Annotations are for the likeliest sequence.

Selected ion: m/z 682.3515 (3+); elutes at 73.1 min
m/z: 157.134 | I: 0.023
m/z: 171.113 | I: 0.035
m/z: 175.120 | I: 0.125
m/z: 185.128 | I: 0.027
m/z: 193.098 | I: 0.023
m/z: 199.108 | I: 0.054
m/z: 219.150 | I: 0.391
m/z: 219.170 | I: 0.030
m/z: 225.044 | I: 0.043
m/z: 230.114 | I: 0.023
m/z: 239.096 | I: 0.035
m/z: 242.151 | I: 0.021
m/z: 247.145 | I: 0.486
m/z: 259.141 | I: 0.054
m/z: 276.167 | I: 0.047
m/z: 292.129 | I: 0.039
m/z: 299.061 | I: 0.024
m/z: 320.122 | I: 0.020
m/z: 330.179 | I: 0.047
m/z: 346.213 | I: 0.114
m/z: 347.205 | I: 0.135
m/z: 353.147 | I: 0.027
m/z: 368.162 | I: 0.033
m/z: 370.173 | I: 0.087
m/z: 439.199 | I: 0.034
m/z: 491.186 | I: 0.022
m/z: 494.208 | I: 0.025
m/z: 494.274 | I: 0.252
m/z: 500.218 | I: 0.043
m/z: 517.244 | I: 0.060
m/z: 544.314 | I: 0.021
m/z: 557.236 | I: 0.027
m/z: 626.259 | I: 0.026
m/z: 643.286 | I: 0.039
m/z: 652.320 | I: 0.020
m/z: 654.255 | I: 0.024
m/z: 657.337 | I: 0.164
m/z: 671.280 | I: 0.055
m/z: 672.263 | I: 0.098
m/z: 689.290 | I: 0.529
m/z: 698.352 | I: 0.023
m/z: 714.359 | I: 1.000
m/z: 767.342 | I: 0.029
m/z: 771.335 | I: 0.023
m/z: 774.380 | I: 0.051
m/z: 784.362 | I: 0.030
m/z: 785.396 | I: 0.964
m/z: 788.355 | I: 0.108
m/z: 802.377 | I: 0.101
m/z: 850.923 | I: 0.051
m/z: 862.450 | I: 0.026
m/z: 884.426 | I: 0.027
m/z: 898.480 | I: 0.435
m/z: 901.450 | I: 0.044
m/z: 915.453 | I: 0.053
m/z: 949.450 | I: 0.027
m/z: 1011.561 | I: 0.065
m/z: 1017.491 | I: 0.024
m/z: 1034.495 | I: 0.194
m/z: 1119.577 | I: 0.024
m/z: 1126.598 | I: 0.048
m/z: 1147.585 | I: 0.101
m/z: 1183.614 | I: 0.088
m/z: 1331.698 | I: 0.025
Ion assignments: y1 +R at 175.120; y2 +T at 276.167; y3 +A at 347.205; y4 +F at 494.274; y5 +Y at 657.337; y6 +G at 714.359; y7 +A at 785.396; y8 +L at 898.480; y9 +I at 1011.561; y10 +D at 1126.598; y11 +G at 1183.614; b2 +FV at 247.145; b3 +V at 346.213; b5 +PT at 544.314; b8 +GNF at 862.450; b10 +GD at 1034.495; b11 +I at 1147.585; b13 +LA at 1331.698; y2-NH3 at 259.141; y3-NH3 at 330.179; b7-NH3 at 698.352; a2 at 219.150; LA-CO internal at 157.134; PT-CO internal at 171.113; LA internal at 185.128; PT internal at 199.108; LAG internal at 242.151; AGY internal at 292.129; FGD internal at 320.122; GYF internal at 368.162; PTGN internal at 370.173; AGYF internal at 439.199; PTGNF internal at 517.244
Top candidate: FVVPTGNFGDILAGYFATR [99%]
Modified residues: none
Chemical formula: C97H141N23O26
Error: -4.5 ppm
Explained intensity: 75%
Cleavages seen: 14 of 18
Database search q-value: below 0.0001
Measured neutral mass: 2044.033 Da
Order not shown by the fragments: F1-V2, P4-T5, G6-F8

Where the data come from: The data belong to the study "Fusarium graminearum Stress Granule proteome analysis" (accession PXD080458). Species of origin: Fusarium graminearum. Recorded for this sample: extract: stress granule-enriched fraction. Digestion of the proteins employed trypsin. The instrument was Q Exactive.